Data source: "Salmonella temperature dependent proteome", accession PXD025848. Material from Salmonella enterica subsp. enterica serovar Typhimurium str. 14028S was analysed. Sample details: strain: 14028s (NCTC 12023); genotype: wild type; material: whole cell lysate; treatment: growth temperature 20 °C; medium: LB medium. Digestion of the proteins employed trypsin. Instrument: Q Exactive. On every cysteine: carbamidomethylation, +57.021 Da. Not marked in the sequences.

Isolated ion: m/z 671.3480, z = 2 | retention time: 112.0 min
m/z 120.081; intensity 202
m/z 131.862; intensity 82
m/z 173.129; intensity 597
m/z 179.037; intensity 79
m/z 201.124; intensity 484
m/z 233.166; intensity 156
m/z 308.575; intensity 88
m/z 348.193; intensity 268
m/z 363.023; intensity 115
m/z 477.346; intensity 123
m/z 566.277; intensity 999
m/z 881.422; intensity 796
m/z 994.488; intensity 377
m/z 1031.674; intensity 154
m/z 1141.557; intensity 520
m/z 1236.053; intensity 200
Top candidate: TVFLSLDPYMR
Conf.: highly likely
Modified residues: none; Formula: C62H96N14O17S; Calculated monoisotopic mass: 1340.6799 Da; Error: +1.2 ppm; Cleavages seen: 4 of 10; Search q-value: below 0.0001; Precursor neutral mass: 1340.681 Da; Order not shown by the fragments: T1-V2, S5-D7, P8-R11
Assignments: 566.277 y4 | 881.422 y7 | 201.124 b2 | 348.193 b3 | 173.129 a2 | 120.081 immonium F